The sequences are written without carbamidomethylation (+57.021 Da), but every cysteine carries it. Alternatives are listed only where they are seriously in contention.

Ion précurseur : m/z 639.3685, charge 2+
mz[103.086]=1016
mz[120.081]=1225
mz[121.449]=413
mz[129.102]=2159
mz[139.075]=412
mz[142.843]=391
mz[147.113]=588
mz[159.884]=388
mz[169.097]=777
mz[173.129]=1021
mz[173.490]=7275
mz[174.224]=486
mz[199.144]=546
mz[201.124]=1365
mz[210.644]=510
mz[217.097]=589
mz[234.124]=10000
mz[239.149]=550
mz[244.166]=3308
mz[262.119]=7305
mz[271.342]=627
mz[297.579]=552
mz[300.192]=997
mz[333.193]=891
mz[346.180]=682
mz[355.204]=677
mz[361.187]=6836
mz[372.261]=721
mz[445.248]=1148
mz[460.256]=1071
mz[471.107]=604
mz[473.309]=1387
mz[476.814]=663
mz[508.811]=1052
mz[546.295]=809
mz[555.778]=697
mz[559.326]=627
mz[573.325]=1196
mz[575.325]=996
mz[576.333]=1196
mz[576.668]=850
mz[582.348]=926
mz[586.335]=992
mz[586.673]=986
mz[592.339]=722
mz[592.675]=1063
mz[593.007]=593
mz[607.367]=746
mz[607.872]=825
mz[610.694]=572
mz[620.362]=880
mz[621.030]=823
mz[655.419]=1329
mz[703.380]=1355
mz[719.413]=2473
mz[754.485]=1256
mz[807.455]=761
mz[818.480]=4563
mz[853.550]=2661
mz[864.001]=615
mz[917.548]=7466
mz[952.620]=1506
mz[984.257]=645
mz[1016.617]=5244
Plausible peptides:
1) NFVVVM[+15.9949]VTKPK: confident, 99%
Mods: oxidation on M6
Precursor mass error: +0.9 ppm
Explained intensity: 69%
Bond coverage: 9 of 10
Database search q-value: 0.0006
Protein match: UV excision repair protein RAD23 homolog B (RAD23B, P54727)
Taxon: Homo sapiens
Observed mass: 1276.722 Da
Peaks accounted for:
147.113  y1
244.166  y2
372.261  y3
473.309  y4
719.413  y6
818.480  y7
917.548  y8
1016.617  y9
508.811  y9++
582.348  y10++
262.119  b2
361.187  b3
460.256  b4
559.326  b5
129.102  y1-H2O
655.419  y6-CH4SO
754.485  y7-CH4SO
853.550  y8-CH4SO
952.620  y9-CH4SO
476.814  y9-CH4SO++
234.124  a2
333.193  a3
607.367  precursor-CH4SO++
173.129  VT-CO internal
199.144  VV internal
201.124  VT internal
346.180  VVM[+15.9949] internal
445.248  VVVM[+15.9949] internal
120.081  immonium F
607.872  precursor-CH4SO++ M+1

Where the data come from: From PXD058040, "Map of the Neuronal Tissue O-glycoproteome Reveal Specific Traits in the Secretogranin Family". Organism(s): Homo sapiens. The study maps GalNAc-type O-glycosylation and glycosaminoglycan (GAG) attachment sites on neuronal proteins. These runs analyse GAG-glycopeptides from the secretome of wild-type SH-SY5Y neuroblastoma cells, used to identify GAG attachment sites, for example on Chromogranin A. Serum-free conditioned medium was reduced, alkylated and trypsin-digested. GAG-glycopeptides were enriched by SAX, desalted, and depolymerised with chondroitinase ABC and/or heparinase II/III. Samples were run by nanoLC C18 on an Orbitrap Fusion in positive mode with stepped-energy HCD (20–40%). Proteins were proteolysed with trypsin. Mass spectrometer: Orbitrap Fusion. Fragmentation method: HCD.